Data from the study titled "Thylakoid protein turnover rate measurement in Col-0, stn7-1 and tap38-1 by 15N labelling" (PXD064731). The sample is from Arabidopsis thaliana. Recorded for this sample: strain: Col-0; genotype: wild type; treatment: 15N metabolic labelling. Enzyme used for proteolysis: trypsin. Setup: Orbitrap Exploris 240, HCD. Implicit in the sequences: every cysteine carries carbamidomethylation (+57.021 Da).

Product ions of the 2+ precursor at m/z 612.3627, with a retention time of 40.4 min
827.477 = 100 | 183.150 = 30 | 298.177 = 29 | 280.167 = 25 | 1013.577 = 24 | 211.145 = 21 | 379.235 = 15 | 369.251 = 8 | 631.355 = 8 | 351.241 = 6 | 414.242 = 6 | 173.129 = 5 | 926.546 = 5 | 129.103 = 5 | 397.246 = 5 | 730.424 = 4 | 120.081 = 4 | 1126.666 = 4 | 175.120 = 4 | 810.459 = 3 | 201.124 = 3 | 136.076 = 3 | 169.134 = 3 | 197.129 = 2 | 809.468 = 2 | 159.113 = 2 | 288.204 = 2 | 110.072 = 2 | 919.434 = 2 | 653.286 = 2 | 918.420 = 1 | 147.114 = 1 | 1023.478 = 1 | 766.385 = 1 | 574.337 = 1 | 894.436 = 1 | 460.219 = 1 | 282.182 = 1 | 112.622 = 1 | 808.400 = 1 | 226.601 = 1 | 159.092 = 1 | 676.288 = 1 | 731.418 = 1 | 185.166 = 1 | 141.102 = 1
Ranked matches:
1) PLSVPVGGATLGR (99%)
Theoretical neutral mass: 1222.7034 Da | Mass error: +6.1 ppm | Share of listed intensity explained: 86% | Backbone bonds with an ion: 8 of 12 | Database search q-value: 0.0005 | Protein: ATP synthase subunit beta, chloroplastic (atpB, P19366) | Location: 97-109 | Species: Arabidopsis thaliana | Measured neutral mass: 1222.711 Da | Cleavage: one end was not made by the enzyme
Explained peaks:
827.477 = 100 (y9+) | 183.150 = 30 (a2+) | 298.177 = 29 (b3+) | 280.167 = 25 (b3-H2O+) | 1013.577 = 24 (y11+) | 211.145 = 21 (b2+) | 379.235 = 15 (b4-H2O+) | 369.251 = 8 (a4+) | 631.355 = 8 (y7+) | 351.241 = 6 (unknown) | 414.242 = 6 (y9++) | 173.129 = 5 (int. LS-CO) | 926.546 = 5 (y10+) | 129.103 = 5 (unknown) | 397.246 = 5 (b4+) | 730.424 = 4 (y8+) | 120.081 = 4 (unknown) | 1126.666 = 4 (y12+) | 175.120 = 4 (y1+) | 810.459 = 3 (unknown) | 201.124 = 3 (int. LS) | 136.076 = 3 (unknown) | 169.134 = 3 (int. VP-CO) | 197.129 = 2 (int. VP) | 809.468 = 2 (y9-H2O+) | 159.113 = 2 (unknown) | 288.204 = 2 (unknown) | 110.072 = 2 (unknown) | 919.434 = 2 (unknown) | 653.286 = 2 (unknown) | 918.420 = 1 (unknown) | 147.114 = 1 (unknown) | 1023.478 = 1 (unknown) | 766.385 = 1 (unknown) | 574.337 = 1 (y6+) | 894.436 = 1 (unknown) | 460.219 = 1 (unknown) | 282.182 = 1 (unknown) | 112.622 = 1 (unknown) | 808.400 = 1 (unknown) | 226.601 = 1 (unknown) | 159.092 = 1 (unknown) | 676.288 = 1 (unknown) | 731.418 = 1 (unknown) | 185.166 = 1 (unknown) | 141.102 = 1 (unknown)